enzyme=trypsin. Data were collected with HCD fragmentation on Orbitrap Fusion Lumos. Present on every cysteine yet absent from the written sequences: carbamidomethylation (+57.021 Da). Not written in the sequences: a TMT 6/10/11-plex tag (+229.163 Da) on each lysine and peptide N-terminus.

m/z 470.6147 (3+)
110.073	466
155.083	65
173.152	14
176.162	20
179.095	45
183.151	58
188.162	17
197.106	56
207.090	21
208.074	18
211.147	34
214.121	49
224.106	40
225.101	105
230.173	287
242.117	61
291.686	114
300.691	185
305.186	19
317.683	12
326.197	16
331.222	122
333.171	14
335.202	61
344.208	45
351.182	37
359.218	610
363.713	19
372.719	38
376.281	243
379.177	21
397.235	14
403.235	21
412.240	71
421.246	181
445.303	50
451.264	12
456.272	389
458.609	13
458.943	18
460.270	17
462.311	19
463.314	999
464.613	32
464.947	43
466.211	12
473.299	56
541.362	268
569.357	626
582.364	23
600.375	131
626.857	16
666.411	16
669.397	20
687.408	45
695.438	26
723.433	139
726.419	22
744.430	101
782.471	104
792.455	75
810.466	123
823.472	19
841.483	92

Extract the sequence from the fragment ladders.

Converting the precursor at m/z 470.6147 (3+) to neutral mass gives 1408.822 Da.

Beginning at water plus a proton (19.018), read the y ions from the C-terminus:
y1 376.281: +357.263 = K(+229.16)
y2 463.314: +87.033 = S
y3 600.375: +137.061 = H
y4 687.408: +87.033 = S
y5 744.430: +57.022 = G
y6 841.483: +97.053 = P
From the final y ion to the whole peptide (MH+): 568.35 = a gap, left open

b series read N-terminus first; origin at a proton (1.007):
b1 359.218: +358.211 = E with the terminal +229.16
b2 456.272: +97.054 = P
b3 569.357: +113.085 = L/I
b4 666.411: +97.054 = P
b5 723.433: +57.022 = G
b6 810.466: +87.033 = S
End of the b ladder to MH+ - H2O: 581.35 = a gap, left open

Match = EPLPGSHSK, mass (calc.) = 1408.808 Da. The mass differences alone cannot distinguish L from I.

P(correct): 99%
Peak identities:
376.281 y1+
463.314 y2+
600.375 y3+
300.691 y3++
687.408 y4+
344.208 y4++
744.430 y5+
372.719 y5++
841.483 y6+
421.246 y6++
359.218 b1+
456.272 b2+
569.357 b3+
666.411 b4+
723.433 b5+
810.466 b6+
445.303 y2-H2O+
582.364 y3-H2O+
291.686 y3-H2O++
669.397 y4-H2O+
335.202 y4-H2O++
726.419 y5-H2O+
363.713 y5-H2O++
823.472 y6-H2O+
412.240 y6-H2O++
792.455 b6-H2O+
331.222 a1+
541.362 a3+
695.438 a5+
782.471 a6+
464.613 precursor-H2O+++
155.083 int(PG)
183.151 int(PL-CO)
197.106 int(SH-CO)
207.090 int(SH-H2O)
211.147 int(PL)
224.106 int(PGS-H2O)
225.101 int(SH)
242.117 int(PGS)
379.177 int(PGSH)
466.211 int(PGSHS)
110.073 immonium H
230.173 tag ion
464.947 precursor-H2O+++ iso1